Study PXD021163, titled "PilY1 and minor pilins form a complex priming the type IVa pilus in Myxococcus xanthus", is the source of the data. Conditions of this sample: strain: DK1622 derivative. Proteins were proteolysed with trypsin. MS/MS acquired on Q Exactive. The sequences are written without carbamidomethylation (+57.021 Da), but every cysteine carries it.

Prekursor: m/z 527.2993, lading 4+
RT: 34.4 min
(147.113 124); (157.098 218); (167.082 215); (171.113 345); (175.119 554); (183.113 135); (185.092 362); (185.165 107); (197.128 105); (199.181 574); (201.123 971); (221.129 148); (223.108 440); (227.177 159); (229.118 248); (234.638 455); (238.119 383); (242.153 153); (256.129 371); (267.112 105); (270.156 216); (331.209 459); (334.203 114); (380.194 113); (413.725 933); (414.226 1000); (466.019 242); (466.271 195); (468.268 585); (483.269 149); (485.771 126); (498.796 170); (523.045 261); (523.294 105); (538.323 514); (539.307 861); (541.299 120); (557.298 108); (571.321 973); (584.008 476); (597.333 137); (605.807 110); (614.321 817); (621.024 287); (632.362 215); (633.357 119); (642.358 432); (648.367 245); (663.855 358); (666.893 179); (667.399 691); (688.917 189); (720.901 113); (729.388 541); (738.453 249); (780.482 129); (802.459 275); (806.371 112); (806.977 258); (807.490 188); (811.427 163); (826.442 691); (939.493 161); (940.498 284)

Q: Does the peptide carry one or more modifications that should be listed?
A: No, there is none to report.

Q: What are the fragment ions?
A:
mz,ion
157.098,internal-VG
171.113,internal-VA
175.119,y1
201.123,a2
229.118,b2
234.638,y4++
270.156,y5++
331.209,y3
334.203,y6++
468.268,y4
523.045,p-NH3++++
523.294,b14+++
538.323,y15+++
539.307,y5
557.298,b10++
584.008,y16+++
605.807,b11-NH3++
614.321,b11++
663.855,b12++
667.399,y6
688.917,y13++
738.453,y14++
780.482,y7
806.977,y15++

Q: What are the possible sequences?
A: DLQHHVGRVANVLKAHGVR
Reliability: 0.99

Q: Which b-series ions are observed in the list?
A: b2, b10, b11, b12 and b14.

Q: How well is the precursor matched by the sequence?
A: The calculated m/z equals 527.3002; accordingly, the error equals -1.8 ppm.